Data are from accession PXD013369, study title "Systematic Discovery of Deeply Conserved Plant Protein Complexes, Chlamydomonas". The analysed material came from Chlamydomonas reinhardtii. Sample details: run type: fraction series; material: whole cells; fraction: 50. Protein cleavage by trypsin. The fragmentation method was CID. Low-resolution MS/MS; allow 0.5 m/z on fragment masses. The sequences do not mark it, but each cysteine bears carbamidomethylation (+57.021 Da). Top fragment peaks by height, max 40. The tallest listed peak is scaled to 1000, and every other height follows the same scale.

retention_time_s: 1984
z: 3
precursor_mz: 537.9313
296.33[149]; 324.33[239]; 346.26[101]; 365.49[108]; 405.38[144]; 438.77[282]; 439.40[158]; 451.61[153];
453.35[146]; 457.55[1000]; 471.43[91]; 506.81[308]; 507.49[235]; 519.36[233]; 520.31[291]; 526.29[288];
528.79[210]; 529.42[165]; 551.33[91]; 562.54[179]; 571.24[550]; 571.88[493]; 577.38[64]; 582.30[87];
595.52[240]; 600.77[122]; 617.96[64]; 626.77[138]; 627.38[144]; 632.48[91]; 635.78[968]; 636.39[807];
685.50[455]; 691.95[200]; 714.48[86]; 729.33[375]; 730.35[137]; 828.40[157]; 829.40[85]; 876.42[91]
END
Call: ELVEEVHADNAVMR
Estimated confidence: very likely, 90%
PTMs: none
Molecular formula: C67H110N20O24S
Calculated mass: 1610.7723 Da
Matched intensity: 39%
Bond coverage: 5 of 13
Protein's organism: Chlamydomonas reinhardtii
Precursor neutral mass: 1610.772 Da
Assigned peaks: 405.38 y3, 506.81 y9++, 571.24 y10++, 635.78 y11++, 685.50 y12++, 471.43 b4, 582.30 b5-H2O, 595.52 b11-H2O++, 457.55 y8++ or y12+++